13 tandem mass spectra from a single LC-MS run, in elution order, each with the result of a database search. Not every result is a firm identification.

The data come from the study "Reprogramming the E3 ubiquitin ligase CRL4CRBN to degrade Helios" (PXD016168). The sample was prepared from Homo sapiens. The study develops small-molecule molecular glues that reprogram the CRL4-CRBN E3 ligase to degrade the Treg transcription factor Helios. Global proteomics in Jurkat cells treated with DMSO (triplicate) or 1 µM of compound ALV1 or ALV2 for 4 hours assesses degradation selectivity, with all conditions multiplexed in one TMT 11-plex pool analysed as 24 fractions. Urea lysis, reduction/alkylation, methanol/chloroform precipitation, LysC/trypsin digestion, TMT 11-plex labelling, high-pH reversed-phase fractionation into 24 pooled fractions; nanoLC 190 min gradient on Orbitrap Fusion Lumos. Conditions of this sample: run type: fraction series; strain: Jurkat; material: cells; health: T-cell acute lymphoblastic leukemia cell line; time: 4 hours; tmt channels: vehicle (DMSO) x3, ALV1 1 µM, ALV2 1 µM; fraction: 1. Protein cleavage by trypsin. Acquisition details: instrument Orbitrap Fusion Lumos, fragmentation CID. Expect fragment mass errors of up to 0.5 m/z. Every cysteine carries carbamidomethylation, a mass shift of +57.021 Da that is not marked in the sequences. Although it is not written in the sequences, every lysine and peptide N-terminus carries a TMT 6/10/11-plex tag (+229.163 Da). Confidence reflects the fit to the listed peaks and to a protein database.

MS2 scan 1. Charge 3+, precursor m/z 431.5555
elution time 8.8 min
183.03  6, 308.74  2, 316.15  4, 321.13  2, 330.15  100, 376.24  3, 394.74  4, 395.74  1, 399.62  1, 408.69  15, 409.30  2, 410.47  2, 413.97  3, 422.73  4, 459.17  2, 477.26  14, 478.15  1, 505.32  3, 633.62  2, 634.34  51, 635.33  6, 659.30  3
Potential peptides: no confident match
Measured neutral mass: 1291.645 Da

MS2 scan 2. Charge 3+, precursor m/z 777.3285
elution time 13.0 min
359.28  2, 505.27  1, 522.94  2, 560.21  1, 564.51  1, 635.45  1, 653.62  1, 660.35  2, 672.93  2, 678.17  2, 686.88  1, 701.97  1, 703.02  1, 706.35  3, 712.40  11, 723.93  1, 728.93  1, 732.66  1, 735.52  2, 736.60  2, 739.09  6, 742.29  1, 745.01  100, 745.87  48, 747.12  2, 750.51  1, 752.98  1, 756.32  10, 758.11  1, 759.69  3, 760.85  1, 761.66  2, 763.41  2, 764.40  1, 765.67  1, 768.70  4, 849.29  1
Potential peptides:
* DSDSM(+15.99)EDTGHYSINDENR - very low
Measured neutral mass: 2328.964 Da
Fragment matches: no ion series assigned

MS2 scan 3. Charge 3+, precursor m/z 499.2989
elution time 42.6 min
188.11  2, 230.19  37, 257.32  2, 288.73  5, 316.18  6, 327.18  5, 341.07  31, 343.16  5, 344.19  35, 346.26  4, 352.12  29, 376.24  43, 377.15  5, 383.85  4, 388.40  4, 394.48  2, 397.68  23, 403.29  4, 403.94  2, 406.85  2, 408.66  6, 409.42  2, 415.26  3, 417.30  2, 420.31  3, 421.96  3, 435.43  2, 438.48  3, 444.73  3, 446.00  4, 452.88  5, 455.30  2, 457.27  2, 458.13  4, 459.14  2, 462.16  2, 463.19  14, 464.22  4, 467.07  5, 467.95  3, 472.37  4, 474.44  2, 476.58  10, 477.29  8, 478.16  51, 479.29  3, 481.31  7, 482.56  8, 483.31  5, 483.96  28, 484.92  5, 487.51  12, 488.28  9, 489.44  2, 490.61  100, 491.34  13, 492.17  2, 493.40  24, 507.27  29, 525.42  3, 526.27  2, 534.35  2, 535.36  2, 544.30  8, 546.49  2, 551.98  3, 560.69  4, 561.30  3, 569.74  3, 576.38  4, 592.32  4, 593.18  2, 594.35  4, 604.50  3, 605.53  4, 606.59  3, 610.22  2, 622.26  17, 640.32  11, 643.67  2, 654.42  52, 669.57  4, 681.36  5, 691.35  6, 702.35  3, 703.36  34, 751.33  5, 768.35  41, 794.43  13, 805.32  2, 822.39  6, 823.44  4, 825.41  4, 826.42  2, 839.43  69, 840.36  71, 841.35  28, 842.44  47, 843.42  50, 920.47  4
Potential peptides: unassigned
Measured neutral mass: 1494.875 Da

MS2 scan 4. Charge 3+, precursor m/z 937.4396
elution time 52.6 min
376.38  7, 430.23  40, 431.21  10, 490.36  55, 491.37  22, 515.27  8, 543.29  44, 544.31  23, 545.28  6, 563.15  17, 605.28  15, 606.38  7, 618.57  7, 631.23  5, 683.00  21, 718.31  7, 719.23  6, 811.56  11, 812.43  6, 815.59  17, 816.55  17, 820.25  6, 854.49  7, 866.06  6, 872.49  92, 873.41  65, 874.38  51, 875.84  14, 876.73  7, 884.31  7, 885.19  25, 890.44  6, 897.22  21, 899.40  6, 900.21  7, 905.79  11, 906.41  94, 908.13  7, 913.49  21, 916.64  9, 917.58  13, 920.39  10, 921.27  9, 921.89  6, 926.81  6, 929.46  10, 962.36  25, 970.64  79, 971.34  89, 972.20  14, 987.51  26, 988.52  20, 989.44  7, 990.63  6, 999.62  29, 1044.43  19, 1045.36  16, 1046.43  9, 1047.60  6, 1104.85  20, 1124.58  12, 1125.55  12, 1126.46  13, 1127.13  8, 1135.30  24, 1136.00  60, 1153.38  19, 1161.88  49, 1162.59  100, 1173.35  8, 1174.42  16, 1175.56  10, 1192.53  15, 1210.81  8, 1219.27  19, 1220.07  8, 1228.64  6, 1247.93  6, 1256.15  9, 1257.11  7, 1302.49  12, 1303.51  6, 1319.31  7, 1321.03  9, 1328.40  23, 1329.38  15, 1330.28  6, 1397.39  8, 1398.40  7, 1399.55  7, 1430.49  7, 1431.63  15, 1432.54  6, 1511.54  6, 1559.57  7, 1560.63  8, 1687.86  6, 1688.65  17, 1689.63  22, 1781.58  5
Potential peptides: unidentified
Measured neutral mass: 2809.297 Da

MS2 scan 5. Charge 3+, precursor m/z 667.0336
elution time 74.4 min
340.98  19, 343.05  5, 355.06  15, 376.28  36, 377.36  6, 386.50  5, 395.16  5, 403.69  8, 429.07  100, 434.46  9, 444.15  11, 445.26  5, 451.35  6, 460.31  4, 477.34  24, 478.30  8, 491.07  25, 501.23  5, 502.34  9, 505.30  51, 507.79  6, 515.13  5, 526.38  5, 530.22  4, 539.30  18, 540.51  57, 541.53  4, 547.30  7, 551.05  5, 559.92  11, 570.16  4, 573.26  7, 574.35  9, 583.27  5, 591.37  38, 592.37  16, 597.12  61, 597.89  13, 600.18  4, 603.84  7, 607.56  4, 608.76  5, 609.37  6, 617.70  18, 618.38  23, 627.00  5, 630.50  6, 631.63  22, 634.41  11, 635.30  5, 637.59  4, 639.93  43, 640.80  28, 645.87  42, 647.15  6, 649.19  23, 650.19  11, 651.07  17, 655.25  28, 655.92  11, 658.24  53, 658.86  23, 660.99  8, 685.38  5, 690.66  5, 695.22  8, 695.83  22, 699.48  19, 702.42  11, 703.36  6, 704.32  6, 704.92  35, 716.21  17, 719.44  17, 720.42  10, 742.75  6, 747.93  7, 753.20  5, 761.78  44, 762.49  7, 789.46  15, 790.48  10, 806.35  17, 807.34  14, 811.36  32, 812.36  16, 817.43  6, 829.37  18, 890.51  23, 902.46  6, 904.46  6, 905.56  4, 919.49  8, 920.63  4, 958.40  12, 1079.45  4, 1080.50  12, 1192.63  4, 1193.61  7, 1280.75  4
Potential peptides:
* NYVMIDDISELTK - moderate
Measured neutral mass: 1998.079 Da
Fragment matches: {"376.28": "y1", "377.36": "y1+i", "477.34": "y2", "478.30": "y2+i", "540.51": "b7^2", "597.12": "b8^2", "702.42": "y4-NH3", "703.36": "y4-NH3+i", "719.44": "y4", "720.42": "y4+i", "761.78": "b11^2", "789.46": "y5-NH3", "806.35": "y5", "919.49": "y6", "920.63": "y6+i", "1080.50": "b7", "1193.61": "b8", "1280.75": "b9"}

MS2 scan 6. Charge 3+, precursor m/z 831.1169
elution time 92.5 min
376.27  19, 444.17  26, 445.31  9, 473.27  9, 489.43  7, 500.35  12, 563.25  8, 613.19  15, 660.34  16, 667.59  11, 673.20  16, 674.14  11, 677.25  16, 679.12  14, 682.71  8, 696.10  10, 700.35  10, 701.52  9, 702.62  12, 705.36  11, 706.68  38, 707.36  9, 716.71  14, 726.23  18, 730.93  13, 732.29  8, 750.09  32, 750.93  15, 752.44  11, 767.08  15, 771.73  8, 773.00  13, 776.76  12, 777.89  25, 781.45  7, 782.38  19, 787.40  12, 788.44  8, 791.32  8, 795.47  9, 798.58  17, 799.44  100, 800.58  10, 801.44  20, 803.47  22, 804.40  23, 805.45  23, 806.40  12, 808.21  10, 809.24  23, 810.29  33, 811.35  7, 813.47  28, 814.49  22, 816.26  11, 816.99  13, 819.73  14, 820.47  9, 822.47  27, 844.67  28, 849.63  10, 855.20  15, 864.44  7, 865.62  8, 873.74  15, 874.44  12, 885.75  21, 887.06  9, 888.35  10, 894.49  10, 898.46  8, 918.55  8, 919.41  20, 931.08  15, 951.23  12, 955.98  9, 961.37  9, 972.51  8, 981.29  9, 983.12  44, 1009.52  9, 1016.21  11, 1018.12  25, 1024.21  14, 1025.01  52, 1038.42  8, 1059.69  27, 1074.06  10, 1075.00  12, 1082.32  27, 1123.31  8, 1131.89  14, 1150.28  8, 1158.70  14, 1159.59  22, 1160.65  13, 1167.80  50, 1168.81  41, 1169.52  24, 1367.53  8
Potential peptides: unknown
Measured neutral mass: 2490.329 Da

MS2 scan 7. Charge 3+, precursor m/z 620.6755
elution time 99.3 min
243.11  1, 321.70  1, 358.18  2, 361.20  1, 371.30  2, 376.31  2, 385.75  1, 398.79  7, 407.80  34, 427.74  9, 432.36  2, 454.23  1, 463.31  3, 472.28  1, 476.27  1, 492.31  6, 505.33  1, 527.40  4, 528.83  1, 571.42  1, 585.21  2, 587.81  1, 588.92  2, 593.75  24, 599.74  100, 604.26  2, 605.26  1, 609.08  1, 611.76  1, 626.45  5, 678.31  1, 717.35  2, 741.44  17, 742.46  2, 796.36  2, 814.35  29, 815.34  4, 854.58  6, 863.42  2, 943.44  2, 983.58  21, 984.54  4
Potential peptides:
* M(+15.99)EGAGYRVVFEK - low
Measured neutral mass: 1859.005 Da
Fragment matches: {"427.74": "b6^2", "585.21": "y7^2", "854.58": "b6"}

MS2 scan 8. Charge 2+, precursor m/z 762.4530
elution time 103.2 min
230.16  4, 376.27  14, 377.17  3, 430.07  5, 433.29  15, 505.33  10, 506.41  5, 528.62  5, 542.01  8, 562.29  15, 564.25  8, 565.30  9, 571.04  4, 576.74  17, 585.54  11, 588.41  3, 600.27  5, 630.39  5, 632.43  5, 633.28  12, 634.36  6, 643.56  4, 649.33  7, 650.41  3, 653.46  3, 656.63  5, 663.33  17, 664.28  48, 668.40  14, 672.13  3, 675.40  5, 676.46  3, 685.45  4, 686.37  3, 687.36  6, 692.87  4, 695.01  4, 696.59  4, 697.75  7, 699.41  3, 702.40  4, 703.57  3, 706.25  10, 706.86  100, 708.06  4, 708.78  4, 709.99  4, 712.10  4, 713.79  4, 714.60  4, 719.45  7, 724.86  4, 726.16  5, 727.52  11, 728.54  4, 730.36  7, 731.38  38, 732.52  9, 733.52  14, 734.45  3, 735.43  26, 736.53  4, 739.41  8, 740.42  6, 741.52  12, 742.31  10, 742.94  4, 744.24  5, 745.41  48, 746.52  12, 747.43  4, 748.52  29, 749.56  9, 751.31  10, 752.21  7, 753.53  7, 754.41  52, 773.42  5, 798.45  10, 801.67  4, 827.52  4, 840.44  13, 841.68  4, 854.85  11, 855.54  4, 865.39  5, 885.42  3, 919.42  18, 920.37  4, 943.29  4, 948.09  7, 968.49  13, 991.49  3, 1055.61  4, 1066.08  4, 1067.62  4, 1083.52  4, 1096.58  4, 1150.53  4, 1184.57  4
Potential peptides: no reliable match
Measured neutral mass: 1522.891 Da

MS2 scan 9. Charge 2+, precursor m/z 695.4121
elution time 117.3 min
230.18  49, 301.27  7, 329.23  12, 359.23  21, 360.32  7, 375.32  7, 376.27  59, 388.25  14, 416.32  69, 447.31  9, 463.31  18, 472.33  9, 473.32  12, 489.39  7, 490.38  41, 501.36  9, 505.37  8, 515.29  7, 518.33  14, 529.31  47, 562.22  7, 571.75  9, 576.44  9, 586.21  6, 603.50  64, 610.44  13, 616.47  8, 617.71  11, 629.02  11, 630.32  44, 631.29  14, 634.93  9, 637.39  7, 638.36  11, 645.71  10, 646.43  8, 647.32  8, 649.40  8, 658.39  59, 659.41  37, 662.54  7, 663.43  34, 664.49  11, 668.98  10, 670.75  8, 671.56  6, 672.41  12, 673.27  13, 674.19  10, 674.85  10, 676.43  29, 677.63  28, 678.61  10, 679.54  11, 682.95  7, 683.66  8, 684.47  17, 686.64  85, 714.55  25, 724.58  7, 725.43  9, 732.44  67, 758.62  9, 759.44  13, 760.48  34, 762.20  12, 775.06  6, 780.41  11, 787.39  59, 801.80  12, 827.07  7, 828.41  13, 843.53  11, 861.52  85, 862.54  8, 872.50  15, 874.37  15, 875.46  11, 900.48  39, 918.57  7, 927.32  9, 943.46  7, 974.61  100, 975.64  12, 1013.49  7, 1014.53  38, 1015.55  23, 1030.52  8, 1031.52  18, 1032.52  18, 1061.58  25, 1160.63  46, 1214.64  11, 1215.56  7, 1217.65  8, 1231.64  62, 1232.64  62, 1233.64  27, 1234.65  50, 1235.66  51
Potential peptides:
* WIEELNK - high
Formula: C59[13C]8H106N12[15N]2O17
Measured neutral mass: 1388.810 Da
Order taken from the database: none
Fragment matches: {"359.23": "y1-NH3", "376.27": "y1", "388.25": "a1", "416.32": "b1", "472.33": "y2-H2O", "473.32": "y2-NH3", "490.38": "y2", "501.36": "a2", "529.31": "b2", "603.50": "y3", "630.32": "a3", "658.39": "b3", "686.64": "p-H2O^2", "732.44": "y4", "759.44": "a4", "787.39": "b4", "843.53": "y5-H2O", "861.52": "y5", "862.54": "y5+i", "872.50": "a5", "900.48": "b5", "974.61": "y6", "975.64": "y6+i", "1014.53": "b6", "1015.55": "b6+i"}

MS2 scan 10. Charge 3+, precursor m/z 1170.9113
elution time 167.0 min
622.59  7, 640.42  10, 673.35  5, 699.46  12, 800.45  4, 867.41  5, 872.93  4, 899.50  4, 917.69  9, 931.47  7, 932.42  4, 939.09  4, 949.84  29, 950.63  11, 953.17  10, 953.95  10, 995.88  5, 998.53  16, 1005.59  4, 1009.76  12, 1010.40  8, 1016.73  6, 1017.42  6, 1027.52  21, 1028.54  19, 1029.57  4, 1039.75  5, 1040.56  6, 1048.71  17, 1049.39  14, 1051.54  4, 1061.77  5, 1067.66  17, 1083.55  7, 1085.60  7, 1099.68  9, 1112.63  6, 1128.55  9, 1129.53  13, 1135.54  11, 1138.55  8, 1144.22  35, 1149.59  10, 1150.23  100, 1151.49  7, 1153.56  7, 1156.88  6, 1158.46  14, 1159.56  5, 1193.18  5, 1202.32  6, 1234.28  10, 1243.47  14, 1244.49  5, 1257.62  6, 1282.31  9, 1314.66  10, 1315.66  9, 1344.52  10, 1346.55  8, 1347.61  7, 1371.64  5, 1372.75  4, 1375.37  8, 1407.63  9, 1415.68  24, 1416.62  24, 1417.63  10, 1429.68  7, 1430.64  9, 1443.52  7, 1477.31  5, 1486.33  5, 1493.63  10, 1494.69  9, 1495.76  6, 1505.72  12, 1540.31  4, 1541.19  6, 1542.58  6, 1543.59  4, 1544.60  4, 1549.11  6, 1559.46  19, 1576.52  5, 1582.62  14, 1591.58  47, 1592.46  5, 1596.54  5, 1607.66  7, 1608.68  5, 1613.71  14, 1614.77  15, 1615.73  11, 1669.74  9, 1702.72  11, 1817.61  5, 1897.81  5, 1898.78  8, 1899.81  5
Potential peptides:
* TPIGTPAMNMATPTPGHIM(+15.99)SMTPEQLQAWR - low
* TPIGTPAMNMATPTPGHIMSM(+15.99)TPEQLQAWR - very low
Positional isomers that this scan does not fully resolve.
Measured neutral mass: 3509.712 Da
Fragment matches (best match): {"673.35": "y5", "699.46": "b5 or y18^3", "867.41": "b7", "949.84": "y16^2", "953.17": "b17^2", "998.53": "b8", "1009.76": "b18^2", "1027.52": "y8", "1048.71": "y18^2", "1112.63": "b9", "1128.55": "y9", "1243.47": "b10", "1244.49": "b10+i", "1282.31": "b23-H2O^2", "1314.66": "b11", "1315.66": "b11+i", "1346.55": "y11", "1347.61": "y11+i", "1415.68": "b12", "1416.62": "b12+i", "1493.63": "y12", "1540.31": "b27^2", "1613.71": "b14", "1614.77": "b14+i", "1897.81": "y16"}

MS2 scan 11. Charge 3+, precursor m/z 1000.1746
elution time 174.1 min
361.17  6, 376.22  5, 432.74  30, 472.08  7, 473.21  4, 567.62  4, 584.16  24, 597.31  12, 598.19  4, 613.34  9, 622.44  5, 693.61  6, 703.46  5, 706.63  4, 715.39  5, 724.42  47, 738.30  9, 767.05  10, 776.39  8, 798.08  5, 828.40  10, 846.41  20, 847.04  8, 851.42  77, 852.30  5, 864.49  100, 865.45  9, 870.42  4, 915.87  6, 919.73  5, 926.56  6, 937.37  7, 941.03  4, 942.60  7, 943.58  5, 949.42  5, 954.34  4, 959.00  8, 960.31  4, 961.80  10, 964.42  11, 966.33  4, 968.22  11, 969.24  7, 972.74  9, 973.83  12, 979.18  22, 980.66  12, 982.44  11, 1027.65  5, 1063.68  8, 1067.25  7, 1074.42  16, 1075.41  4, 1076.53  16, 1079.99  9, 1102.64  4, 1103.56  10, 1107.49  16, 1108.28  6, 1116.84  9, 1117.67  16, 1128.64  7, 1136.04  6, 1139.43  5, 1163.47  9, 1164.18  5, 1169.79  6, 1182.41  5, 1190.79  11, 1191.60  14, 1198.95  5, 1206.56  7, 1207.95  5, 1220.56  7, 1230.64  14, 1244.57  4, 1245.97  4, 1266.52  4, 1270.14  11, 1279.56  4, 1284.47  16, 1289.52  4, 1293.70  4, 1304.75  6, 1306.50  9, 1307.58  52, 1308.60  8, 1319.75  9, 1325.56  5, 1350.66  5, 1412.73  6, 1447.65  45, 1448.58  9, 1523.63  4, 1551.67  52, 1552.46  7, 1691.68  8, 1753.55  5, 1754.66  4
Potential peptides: none found
Measured neutral mass: 2997.502 Da

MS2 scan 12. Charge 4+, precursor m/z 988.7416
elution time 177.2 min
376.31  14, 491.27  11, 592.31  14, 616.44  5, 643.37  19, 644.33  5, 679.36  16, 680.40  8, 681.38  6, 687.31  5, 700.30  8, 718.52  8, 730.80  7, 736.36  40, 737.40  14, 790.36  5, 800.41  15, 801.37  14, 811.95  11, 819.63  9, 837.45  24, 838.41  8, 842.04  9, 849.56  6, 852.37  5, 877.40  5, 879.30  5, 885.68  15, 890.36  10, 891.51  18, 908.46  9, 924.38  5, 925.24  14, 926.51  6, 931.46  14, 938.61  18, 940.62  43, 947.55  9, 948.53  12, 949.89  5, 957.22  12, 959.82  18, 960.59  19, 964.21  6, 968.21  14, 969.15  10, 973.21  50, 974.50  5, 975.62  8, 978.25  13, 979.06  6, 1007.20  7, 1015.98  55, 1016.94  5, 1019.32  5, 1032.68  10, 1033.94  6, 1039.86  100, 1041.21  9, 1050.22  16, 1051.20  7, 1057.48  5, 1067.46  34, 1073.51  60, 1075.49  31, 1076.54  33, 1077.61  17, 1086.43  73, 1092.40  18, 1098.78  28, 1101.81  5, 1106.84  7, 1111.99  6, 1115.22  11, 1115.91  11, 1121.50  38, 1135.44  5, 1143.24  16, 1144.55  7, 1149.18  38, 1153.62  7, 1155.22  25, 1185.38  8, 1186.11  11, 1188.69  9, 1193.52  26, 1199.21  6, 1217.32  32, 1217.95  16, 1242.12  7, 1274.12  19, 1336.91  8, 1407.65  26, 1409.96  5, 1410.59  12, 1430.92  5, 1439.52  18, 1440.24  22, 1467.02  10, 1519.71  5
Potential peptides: unassigned
Measured neutral mass: 3950.937 Da

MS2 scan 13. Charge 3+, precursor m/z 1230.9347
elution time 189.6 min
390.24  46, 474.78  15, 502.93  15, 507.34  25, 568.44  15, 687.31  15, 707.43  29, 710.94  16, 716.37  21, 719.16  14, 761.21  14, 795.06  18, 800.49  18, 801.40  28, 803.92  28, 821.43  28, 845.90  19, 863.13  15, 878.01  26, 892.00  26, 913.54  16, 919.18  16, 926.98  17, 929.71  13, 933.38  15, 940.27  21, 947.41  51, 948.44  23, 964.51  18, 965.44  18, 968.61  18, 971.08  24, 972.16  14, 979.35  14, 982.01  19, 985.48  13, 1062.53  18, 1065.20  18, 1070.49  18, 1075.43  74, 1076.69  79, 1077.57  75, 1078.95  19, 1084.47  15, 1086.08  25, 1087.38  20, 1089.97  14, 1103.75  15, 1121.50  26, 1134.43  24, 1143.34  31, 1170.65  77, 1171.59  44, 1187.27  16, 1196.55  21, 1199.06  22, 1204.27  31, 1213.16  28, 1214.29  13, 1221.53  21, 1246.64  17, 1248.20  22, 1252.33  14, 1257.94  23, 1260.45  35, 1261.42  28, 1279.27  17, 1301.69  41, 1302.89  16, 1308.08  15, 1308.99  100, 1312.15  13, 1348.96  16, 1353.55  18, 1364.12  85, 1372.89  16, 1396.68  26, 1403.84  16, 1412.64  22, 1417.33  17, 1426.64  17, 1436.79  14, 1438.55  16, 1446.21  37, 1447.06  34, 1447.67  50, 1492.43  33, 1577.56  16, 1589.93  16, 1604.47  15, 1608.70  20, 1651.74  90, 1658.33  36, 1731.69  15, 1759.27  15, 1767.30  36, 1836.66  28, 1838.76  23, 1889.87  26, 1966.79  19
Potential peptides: none found
Measured neutral mass: 3689.782 Da